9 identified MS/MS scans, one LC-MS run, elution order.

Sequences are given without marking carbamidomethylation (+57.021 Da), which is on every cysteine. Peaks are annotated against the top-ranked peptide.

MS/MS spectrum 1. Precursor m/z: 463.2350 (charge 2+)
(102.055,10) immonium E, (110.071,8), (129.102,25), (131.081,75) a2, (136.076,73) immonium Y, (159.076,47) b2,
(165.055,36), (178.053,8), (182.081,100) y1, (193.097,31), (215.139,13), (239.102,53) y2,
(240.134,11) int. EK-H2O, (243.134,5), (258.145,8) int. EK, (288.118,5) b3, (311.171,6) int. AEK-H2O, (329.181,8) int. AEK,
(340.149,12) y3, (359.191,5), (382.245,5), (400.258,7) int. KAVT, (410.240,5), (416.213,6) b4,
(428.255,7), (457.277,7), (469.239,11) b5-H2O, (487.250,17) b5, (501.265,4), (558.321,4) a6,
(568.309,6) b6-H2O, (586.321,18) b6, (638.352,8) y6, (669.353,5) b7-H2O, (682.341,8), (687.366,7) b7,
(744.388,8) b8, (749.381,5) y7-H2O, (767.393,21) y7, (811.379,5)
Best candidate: SAEKAVTGY - confident
Precursor error: +0.2 ppm | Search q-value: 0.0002 | Protein's organism: Homo sapiens

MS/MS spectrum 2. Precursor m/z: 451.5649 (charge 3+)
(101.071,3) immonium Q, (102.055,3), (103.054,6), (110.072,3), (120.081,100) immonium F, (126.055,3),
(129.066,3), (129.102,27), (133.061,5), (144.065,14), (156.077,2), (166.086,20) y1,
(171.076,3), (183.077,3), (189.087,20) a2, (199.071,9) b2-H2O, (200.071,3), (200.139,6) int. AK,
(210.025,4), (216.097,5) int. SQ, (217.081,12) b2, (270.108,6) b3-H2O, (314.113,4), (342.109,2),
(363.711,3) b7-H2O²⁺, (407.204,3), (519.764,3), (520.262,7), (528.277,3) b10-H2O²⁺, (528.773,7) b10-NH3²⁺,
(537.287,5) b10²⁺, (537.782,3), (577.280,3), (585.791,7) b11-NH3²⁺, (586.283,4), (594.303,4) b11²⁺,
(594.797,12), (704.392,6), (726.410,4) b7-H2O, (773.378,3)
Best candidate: DTAKSKLSQNNF - probable
Precursor error: -0.2 ppm | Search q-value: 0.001 | Protein's organism: Homo sapiens

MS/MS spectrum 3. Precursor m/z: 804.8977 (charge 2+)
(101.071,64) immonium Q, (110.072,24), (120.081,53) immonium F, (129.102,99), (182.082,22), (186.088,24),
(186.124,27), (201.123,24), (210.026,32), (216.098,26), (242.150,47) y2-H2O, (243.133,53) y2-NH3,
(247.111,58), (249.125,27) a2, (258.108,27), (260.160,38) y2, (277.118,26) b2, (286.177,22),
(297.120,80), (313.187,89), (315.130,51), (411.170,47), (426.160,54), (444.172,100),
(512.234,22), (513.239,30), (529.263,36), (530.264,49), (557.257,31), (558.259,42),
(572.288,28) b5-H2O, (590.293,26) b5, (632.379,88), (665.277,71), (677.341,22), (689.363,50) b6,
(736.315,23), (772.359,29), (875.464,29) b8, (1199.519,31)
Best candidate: FEGKQVSVTNDGSQL - probable
Precursor error: +1.1 ppm | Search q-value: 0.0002 | Protein's organism: Homo sapiens

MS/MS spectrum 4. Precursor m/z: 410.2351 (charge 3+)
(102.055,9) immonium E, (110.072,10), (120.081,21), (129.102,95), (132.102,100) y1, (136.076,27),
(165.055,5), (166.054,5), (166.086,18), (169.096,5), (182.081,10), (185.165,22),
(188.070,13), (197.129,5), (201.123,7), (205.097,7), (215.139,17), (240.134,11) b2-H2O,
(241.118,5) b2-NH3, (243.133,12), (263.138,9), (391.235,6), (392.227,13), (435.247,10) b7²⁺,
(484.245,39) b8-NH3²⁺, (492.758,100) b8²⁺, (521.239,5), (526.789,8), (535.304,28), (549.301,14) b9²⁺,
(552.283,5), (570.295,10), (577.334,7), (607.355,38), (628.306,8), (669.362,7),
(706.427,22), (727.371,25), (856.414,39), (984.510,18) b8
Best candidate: KEVLRENDLL - probable
Precursor error: +1.0 ppm | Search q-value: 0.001 | Protein's organism: Homo sapiens

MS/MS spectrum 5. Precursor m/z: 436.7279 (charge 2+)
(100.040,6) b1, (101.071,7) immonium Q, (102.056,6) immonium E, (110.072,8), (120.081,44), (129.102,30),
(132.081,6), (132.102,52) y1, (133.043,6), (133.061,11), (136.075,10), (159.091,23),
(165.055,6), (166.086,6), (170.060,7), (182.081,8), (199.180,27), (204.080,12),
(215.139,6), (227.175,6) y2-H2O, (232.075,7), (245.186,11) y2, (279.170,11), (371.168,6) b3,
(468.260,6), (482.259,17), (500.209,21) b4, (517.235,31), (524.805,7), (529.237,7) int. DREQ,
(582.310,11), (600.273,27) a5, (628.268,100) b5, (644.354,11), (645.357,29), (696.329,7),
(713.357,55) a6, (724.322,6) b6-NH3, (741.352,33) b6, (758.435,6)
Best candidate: [+42.0106]-GDREQLL - confident
Precursor error: +1.5 ppm | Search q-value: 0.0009 | Protein's organism: Homo sapiens

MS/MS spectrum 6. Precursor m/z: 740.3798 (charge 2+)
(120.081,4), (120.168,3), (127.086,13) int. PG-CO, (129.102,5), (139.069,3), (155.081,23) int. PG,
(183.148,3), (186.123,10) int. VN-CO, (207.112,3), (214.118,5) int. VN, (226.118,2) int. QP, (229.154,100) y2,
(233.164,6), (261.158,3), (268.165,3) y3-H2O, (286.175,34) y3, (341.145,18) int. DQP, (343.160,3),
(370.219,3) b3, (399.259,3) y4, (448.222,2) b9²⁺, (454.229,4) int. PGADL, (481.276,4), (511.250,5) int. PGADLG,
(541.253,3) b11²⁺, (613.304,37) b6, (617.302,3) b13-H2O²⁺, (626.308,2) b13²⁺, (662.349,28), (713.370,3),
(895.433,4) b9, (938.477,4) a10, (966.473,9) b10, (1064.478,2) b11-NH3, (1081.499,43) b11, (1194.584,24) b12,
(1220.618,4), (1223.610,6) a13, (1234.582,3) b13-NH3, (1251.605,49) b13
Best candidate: RVNAGDQPGADLGPL - confident
Precursor error: -1.8 ppm | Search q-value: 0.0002 | Protein's organism: Homo sapiens

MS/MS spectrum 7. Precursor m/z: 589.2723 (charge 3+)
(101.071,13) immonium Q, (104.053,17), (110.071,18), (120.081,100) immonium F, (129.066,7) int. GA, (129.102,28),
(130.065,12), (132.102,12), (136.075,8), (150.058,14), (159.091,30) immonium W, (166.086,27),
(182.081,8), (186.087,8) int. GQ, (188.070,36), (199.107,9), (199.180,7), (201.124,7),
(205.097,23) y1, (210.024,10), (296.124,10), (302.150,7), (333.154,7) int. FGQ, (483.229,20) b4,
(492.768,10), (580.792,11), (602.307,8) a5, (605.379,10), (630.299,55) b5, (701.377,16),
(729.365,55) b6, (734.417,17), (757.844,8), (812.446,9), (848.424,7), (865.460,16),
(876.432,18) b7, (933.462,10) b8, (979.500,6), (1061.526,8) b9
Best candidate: RPDNFVFGQSGAGNNW - probable
Precursor error: -1.0 ppm | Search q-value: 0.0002

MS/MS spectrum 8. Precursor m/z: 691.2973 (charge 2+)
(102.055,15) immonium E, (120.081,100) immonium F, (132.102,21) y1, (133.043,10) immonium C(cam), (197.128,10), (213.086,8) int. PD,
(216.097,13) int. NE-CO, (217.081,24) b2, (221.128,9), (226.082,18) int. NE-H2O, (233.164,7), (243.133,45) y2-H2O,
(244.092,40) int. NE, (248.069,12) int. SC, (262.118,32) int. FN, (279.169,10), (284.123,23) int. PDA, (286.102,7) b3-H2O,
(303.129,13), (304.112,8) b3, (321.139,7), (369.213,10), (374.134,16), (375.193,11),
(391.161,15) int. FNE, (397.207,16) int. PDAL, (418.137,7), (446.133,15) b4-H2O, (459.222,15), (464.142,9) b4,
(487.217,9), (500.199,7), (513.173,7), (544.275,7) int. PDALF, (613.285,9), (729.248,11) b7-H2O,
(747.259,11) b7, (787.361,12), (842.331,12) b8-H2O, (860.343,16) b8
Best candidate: TDSCPDALFNEL - confident
Precursor error: -4.8 ppm | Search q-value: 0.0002 | Protein's organism: Homo sapiens

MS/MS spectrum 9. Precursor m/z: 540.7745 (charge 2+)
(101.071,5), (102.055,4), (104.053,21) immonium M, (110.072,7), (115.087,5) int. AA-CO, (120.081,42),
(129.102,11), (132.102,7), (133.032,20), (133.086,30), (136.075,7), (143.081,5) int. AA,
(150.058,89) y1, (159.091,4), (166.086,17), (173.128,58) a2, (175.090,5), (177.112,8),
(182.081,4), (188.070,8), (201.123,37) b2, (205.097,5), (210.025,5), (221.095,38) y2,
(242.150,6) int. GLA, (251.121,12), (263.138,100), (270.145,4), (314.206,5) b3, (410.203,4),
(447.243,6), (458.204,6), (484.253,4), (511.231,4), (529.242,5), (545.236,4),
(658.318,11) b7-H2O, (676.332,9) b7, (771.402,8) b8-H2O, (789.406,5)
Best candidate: TVLSSMGLAAM - confident
Precursor error: -1.0 ppm | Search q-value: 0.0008 | Protein's organism: Homo sapiens

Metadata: Taxonomy: Homo sapiens. Experimental condition: material: prefrontal cortex, sarkosyl-insoluble filament extract; clinical group: FTLD-TDP type C; extract: sarkosyl-insoluble, chymotrypsin digest; fraction: 1. Digestion enzyme: chymotrypsin. Run on Q Exactive Plus, fragmented with HCD.